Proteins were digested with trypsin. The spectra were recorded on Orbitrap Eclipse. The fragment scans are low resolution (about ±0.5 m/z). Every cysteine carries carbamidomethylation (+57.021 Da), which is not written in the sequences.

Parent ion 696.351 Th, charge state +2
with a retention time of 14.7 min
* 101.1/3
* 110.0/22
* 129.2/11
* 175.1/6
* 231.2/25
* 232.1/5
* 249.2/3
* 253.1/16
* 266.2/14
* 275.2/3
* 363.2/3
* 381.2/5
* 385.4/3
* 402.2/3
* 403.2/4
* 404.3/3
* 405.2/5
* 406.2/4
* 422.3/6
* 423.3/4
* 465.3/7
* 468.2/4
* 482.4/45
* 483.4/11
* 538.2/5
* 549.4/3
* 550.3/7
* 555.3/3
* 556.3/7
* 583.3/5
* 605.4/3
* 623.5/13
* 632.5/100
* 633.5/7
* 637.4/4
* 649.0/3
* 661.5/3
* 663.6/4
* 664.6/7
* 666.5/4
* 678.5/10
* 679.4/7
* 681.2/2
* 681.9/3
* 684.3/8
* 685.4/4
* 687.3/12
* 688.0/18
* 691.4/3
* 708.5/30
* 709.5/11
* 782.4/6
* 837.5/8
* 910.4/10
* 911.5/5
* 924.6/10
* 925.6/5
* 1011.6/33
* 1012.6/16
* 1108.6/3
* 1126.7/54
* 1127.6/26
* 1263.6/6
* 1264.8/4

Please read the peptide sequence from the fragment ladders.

Converting the precursor at m/z 696.351 (2+) to neutral mass gives 1390.687 Da.

y series from the C-terminal end, starting value H2O + H+ (19.018):
y1 175.1: +156.1 = R
y3 385.4: +210.3 = a gap, perhaps L/I + P
y4 482.4: +97.0 = P
y6 708.5: +226.1 = a gap, perhaps E + P, or L/I + L/I
y7 837.5: +129.0 = E
y8 924.6: +87.1 = S
y9 1011.6: +87.0 = S
y10 1126.7: +115.1 = D
y11 1263.6: +136.9 = H
MH+ - last y ion: 128.1 = K/Q

b series, N-terminal end first, starting from the mass of a proton (1.007):
b2 266.2: +265.2 = a gap, perhaps H + K/Q
b3 381.2: +115.0 = D
b4 468.2: +87.0 = S
b5 555.3: +87.1 = S
b6 684.3: +129.0 = E
b8 910.4: +226.1 = a gap, perhaps E + P, or L/I + L/I

What the steps support is (K/Q)HDSSE<226.1>P<210.3>R; they leave the rest open.

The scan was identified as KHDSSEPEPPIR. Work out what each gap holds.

226.1 = PE (calculated 226.095)
210.3 = PI (calculated 210.137)
Its calculated mass is 1390.684 Da, and the precursor gives 1390.687.

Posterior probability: 99%
Fragment annotation:
175.1 y1 +R
385.4 y3 +PI
482.4 y4 +P
708.5 y6 +PE
837.5 y7 +E
924.6 y8 +S
1011.6 y9 +S
1126.7 y10 +D
1263.6 y11 +H
632.5 y11^2+
266.2 b2 +KH
381.2 b3 +D
468.2 b4 +S
555.3 b5 +S
684.3 b6 +E
910.4 b8 +PE
465.3 y4-17
691.4 y6-17
1108.6 y10-18
623.5 y11-18^2+
249.2 b2-17
363.2 b3-18
538.2 b5-17
666.5 b6-18
101.1 a1
687.3 precursor-18^2+
110.0 imm(H)
483.4 y4 iso1
685.4 b6 iso1
709.5 y6 iso1
911.5 b8 iso1
925.6 y8 iso1
1012.6 y9 iso1
1127.6 y10 iso1
1264.8 y11 iso1